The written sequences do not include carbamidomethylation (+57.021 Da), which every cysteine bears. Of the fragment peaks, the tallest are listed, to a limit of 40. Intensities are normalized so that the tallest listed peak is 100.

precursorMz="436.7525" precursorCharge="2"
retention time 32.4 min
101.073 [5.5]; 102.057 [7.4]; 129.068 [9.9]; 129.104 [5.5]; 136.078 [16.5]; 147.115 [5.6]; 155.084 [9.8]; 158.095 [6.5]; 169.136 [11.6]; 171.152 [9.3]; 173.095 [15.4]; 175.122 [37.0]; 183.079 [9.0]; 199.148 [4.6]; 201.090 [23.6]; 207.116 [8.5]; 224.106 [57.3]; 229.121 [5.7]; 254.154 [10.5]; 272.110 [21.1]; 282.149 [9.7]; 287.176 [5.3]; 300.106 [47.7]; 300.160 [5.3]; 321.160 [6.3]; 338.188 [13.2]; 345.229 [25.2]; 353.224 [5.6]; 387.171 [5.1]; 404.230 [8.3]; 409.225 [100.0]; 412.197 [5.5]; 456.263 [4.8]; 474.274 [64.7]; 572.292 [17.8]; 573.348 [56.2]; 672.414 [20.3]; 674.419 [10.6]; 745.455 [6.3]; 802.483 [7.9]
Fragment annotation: 102.057 a(1); 158.095 y(1)-NH3; 173.095 a(2); 175.122 y(1); 183.079 b(2)-H2O; 201.090 b(2); 282.149 b(3)-H2O; 287.176 y(5)^2+; 300.160 b(3); 345.229 y(3); 456.263 y(4)-H2O; 474.274 y(4); 573.348 y(5); 672.414 y(6)
Peptide: EAVVEAVR (very strong, 99%)
Chemical formula: C37H65N11O13 | Monoisotopic mass: 871.4763 Da | Cleavages seen: 5 of 7 | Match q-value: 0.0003 | Protein: 6-phosphogluconate dehydrogenase, decarboxylating (gndA, A0A1D2LDY5) | Protein positions: 317-324 | Species: Brochothrix thermosphacta | Observed mass: 871.490 Da

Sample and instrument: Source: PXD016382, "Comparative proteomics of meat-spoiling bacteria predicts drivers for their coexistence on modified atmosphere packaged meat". The sample was digested using trypsin. Instrument used: Q Exactive HF-X. Fragmentation used: HCD.